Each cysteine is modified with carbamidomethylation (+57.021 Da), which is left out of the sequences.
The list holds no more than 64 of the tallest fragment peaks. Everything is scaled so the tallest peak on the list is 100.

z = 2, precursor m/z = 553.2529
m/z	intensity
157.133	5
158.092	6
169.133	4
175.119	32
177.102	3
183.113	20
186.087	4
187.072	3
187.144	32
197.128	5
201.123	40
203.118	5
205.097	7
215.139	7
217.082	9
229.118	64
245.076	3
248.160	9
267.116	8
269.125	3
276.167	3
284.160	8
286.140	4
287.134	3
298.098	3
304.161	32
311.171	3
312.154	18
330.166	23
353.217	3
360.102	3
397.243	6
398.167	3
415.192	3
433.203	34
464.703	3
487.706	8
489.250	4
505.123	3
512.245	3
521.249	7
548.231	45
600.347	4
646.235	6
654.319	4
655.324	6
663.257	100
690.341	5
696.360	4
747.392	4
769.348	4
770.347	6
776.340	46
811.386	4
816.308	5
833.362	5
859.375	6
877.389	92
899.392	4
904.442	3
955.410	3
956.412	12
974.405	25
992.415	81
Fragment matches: y1 +R at 175.119; y2 +E at 304.161; y3 +E at 433.203; y4 +D at 548.231; y5 +D at 663.257; y6 +L at 776.340; y7 +T at 877.389; y8 +D at 992.415; b2 +ID at 229.118; b3 +T at 330.166; y1-NH3 at 158.092; y2-NH3 at 287.134; y3-H2O at 415.192; y5-NH3 at 646.235; y7-H2O at 859.375; y8-H2O at 974.405; y8-H2O++ at 487.706; b3-H2O at 312.154; a2 at 201.123; TL-CO internal at 187.144; TL-H2O internal at 197.128; TL internal at 215.139; DT internal at 217.082; DE internal at 245.076; DDE internal at 360.102
Peptide: IDTLDDEER (0.99)
Modifications: none
Molecular formula: C44H72N12O21
Monoisotopic mass: 1104.4935 Da
Precursor error: -2.0 ppm
Explained intensity: 79%
Bonds covered: 8 of 8
Observed mass: 1104.491 Da
Residues the ladder does not order: none

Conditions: Organisms in this study: Alteromonas macleodii and Ruegeria pomeroyi DSS-3. Conditions of this sample: strain: DSS-3; material: cells; medium: acetate. Enzyme used for proteolysis: trypsin. The data come from Orbitrap Fusion.